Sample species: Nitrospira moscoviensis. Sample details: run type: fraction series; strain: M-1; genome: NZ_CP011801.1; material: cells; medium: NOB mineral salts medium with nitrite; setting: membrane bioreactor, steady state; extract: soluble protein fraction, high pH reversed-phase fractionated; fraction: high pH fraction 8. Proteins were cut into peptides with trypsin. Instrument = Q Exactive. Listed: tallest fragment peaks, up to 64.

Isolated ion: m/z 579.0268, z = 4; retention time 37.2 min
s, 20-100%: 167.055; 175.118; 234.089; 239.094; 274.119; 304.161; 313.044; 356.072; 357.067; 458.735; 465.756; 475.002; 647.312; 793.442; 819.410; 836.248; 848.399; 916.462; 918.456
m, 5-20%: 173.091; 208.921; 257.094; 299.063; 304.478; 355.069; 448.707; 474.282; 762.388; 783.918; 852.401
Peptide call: LC(+57.02)TPC(+57.02)DHIGSQKPGSAMQVAR
ID confidence: 90%
Alternatives: none found
Modifications: carbamidomethylation on C2 and carbamidomethylation on C5
Error: -1.9 ppm
Matched intensity: 33%
Bond coverage: 5 of 20
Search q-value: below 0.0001
Source protein: TnsA endonuclease (NITMOv2_0120, A0A0K2G6K3)
Location: 219-239
Organism: Nitrospira moscoviensis
Identified fragments: y_1 = 175.12, b_2 = 274.12, y_9++ = 458.74, y_7 = 762.39, y_8 = 819.41, y_9 = 916.46